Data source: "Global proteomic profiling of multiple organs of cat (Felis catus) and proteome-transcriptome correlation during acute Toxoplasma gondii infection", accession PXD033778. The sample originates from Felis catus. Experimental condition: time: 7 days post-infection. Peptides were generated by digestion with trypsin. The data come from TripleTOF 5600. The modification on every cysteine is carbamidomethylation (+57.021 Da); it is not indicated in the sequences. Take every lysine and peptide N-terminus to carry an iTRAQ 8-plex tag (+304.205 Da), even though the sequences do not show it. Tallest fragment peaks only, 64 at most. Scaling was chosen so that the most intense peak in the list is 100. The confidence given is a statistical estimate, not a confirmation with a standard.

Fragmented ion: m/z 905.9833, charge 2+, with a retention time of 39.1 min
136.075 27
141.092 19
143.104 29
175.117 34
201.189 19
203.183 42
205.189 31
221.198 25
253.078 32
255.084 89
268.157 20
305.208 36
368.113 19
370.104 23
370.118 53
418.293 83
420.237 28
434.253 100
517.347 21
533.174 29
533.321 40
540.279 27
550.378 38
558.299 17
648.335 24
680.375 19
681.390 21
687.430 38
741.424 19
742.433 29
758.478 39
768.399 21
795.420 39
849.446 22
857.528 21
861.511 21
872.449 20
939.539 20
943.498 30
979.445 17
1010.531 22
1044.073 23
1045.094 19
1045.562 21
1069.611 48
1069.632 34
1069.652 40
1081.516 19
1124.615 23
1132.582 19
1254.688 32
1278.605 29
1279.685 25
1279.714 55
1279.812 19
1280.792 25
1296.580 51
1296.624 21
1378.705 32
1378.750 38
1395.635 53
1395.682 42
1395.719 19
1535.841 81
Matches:
* EVFSTAALMPGVER | 90%
Formula: C73[13C]7H131N20[15N]O24S; Calculated mass: 1809.9602 Da; Intensity explained: 17%; Bond coverage: 8 of 13; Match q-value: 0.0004; From protein: Pseudouridine 5'-phosphatase (PUDP, A0ABI7VXN7); Protein's organism: Felis catus; Measured neutral mass: 1809.952 Da; Residues whose order the peaks leave open: S4-T5, L8-M9, P10-E13
Fragment annotation:
mz,ion
434.253,b1
533.321,b2
305.208,tag ion
175.117,y1
1254.688,b9
943.498,y9
540.279,y5-NH3
1010.531,b7
872.449,y8
680.375,b3